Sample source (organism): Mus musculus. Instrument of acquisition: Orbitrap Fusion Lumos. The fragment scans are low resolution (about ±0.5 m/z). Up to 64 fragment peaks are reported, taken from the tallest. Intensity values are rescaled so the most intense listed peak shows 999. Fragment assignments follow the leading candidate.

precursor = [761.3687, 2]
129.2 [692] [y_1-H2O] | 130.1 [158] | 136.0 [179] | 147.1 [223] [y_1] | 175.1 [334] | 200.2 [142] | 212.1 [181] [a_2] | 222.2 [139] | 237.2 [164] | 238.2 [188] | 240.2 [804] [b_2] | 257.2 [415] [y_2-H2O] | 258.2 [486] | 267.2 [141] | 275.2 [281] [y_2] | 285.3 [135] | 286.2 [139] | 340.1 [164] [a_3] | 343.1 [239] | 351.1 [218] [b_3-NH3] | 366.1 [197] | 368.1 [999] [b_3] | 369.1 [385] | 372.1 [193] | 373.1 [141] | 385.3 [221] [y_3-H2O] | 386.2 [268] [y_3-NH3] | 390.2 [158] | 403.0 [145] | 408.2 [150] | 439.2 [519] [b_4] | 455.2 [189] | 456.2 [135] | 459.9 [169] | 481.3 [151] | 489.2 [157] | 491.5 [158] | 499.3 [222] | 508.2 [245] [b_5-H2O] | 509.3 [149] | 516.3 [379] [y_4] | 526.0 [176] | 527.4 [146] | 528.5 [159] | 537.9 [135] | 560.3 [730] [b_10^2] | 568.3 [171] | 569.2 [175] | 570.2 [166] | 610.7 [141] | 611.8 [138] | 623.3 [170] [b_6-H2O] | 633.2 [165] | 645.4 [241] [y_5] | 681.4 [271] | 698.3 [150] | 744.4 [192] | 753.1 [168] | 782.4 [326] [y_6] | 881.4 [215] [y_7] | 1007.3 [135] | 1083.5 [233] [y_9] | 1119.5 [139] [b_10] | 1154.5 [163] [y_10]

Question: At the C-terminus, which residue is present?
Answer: The residue is lysine (K).

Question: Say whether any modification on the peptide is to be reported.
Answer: Yes. Modification list: ammonia loss on the N-terminus.

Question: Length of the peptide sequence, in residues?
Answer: Length: 13 residues.

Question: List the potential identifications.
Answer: [Ammonia-loss]-QQQASDVHELQQK
Assignment confidence: almost certain, 99%